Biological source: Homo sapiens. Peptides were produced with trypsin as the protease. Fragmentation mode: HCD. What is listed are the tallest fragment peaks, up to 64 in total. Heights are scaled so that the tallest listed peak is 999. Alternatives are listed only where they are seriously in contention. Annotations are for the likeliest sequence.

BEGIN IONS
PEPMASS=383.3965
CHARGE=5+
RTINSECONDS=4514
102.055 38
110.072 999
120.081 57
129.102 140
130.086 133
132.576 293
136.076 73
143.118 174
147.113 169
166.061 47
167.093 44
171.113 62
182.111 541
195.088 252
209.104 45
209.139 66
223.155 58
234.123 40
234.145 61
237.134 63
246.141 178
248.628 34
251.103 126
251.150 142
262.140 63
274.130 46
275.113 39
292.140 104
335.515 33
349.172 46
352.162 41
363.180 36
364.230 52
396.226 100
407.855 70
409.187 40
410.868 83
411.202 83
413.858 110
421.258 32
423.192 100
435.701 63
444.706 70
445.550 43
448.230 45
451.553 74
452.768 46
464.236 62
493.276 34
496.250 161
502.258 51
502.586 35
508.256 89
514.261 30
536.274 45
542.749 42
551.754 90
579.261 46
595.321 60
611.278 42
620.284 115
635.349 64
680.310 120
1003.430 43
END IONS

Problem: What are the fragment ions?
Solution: y1 +K (147.11); y2 +D (262.14); y4 +TT (464.24); y5 +D (579.26); y6 +T (680.31); y7^2 +H (409.19); y8^2 +A (444.71); y9 +D (1003.43); y10^2 +V (551.75); y11^2 +H (620.28); y11^3 (413.86); y12^3 +L (451.55); y14^3 +GL (508.26); b2 +HG (195.09); b3 +P (292.14); b5 +VG (448.23); y1-H2O (129.10); y1-NH3 (130.09); y8-H2O^2 (435.70); y10-H2O^2 (542.75); y11-H2O^2 (611.28); b3-H2O (274.13); a2 (167.09); GL-CO internal (143.12); GL internal (171.11); AH internal (209.10); HV-CO internal (209.14); LH-CO internal (223.16); HV internal (237.13); LH internal (251.15); HVD internal (352.16); GLLH internal (421.26); imm(H) (110.07)

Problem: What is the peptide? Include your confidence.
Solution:
- HGPVGLLHVDAHTDTTDK (0.99)

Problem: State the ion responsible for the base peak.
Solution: m/z 110.072 = imm(H); the immonium ion of histidine.

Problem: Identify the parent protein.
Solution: Guanidino acid hydrolase, mitochondrial (AGMAT, Q9BSE5), residues 176 to 193.

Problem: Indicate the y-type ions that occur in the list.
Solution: y1, y2, y4, y5, y6, y7, y8, y9, y10, y11, y12 and y14.